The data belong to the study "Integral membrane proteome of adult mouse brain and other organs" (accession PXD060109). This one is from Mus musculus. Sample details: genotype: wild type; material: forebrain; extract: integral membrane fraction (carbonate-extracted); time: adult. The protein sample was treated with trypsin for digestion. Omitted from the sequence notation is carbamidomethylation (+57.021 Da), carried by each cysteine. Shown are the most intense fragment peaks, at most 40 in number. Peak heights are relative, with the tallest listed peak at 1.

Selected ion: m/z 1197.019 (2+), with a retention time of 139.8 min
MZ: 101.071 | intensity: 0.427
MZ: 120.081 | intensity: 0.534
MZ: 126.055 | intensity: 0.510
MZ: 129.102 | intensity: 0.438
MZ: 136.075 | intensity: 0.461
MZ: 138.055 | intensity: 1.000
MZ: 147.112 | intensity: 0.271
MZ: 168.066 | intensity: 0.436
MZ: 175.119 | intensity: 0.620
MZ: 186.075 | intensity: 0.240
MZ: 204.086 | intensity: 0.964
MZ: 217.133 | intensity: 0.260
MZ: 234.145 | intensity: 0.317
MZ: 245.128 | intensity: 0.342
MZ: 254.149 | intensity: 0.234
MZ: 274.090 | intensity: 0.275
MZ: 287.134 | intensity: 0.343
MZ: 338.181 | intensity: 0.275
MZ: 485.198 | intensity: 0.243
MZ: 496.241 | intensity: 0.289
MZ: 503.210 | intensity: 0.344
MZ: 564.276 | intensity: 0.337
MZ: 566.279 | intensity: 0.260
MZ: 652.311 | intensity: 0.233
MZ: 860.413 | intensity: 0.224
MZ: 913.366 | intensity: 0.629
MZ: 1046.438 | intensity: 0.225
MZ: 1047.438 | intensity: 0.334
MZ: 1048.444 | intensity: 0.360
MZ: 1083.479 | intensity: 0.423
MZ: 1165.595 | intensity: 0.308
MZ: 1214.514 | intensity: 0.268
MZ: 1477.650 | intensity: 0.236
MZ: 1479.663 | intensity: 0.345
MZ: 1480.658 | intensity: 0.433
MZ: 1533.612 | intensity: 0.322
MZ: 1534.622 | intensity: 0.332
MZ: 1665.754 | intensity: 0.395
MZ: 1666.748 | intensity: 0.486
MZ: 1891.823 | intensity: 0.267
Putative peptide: TGQTDPFLGMMMGLGGGMDFDSK 90%
Theoretical neutral mass: 2392.0208 Da
Matched intensity: 38%
Cleavages seen: 9 of 22
Protein's organism: Mus musculus
Residues the ladder does not order: T1-Q3, T4-D5, P6-L8, G9-M11, G13-L14, G15-D19, F20-D21
Peak labels: imm(Q) = 101.071, imm(F) = 120.081, y1-18 = 129.102, y1 = 147.112, y2 = 234.145, b3 = 287.134, b5-18 = 485.198, y4 = 496.241, b5 = 503.210, b8 = 860.413, y9 = 913.366, y11 = 1083.479, y12 = 1214.514, b14 = 1480.658, y15 = 1533.612, y15 M+1 = 1534.622